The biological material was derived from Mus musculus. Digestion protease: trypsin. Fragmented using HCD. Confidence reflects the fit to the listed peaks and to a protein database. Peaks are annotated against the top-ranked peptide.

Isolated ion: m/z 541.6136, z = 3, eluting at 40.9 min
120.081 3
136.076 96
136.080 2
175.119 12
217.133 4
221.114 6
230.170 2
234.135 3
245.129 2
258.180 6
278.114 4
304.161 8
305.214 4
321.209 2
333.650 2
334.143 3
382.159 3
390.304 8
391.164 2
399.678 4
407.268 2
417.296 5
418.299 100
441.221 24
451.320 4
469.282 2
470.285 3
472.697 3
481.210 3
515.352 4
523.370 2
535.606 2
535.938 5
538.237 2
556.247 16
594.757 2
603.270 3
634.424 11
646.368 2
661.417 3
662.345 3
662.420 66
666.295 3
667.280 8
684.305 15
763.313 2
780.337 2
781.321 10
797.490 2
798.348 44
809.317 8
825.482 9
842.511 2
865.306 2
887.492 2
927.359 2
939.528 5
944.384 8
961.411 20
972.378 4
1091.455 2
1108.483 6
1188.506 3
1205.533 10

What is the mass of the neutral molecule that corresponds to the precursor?
It comes to 1621.819 Da, via (m/z − 1.00728) × 3.

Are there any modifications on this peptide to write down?
Yes, the following: a TMTpro tag on the N-terminus.

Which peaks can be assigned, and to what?
y(1) +R	175.119
y(2) +E	304.161
y(3) +H	441.221
y(3)++	221.114
y(4) +D	556.247
y(5) +Q	684.305
y(6) +N	798.348
y(6)++	399.678
y(7) +Y	961.411
y(7)++	481.210
y(8) +F	1108.483
y(9) +P	1205.533
y(9)++	603.270
b(1) +[+304.2071]-L	418.299
b(2) +P	515.352
b(3) +F	662.420
b(4) +Y	825.482
b(5) +N	939.528
y(4)-H2O	538.237
y(5)-H2O	666.295
y(5)-NH3	667.280
y(5)-H2O++	333.650
y(5)-NH3++	334.143
y(6)-H2O	780.337
y(6)-NH3	781.321
y(6)-NH3++	391.164
y(7)-NH3	944.384
y(7)-NH3++	472.697
y(8)-NH3	1091.455
y(9)-NH3	1188.506
y(9)-NH3++	594.757
a(1)	390.304
a(3)	634.424
a(4)	797.490
precursor-H2O+++	535.606
precursor-NH3+++	535.938
PF-CO internal	217.133
PF internal	245.129
YN internal	278.114
immonium F	120.081
immonium Y	136.076
tag ion	305.214

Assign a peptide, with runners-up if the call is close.
[+304.2071]-LPFYNQDHER (prob. 99%)

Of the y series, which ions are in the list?
y1, y2, y3, y4, y5, y6, y7, y8 and y9.

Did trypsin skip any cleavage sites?
Missed cleavages: none.

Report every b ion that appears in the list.
b1, b2, b3, b4 and b5.

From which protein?
RAC-beta serine/threonine-protein kinase (Akt2, Q60823), residues 348 to 357.